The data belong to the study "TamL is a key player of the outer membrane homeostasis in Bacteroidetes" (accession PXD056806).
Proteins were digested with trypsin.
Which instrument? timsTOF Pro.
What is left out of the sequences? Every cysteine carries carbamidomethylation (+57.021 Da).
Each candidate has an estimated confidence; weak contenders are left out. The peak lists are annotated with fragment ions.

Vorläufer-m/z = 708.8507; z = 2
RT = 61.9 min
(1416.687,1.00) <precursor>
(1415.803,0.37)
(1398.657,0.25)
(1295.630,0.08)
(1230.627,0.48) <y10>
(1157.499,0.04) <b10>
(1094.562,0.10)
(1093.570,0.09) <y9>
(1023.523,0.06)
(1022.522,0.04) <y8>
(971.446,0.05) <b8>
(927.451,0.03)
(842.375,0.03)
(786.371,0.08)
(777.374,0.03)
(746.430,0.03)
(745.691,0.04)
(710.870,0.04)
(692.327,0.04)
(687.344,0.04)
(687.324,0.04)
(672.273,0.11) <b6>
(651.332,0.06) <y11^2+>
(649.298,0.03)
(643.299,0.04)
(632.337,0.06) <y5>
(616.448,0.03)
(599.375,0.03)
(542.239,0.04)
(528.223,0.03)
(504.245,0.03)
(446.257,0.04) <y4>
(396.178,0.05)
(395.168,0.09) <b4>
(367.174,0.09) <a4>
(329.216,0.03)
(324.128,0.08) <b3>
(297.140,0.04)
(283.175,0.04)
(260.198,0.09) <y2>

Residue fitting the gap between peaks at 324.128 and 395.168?
A residue mass of 71.037, that of alanine (A), matches the observed gap of 71.040.

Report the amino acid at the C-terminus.
Lysine, i.e. K.

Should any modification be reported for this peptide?
No modifications to list.

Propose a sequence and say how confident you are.
DAHANYLWADLK (very high)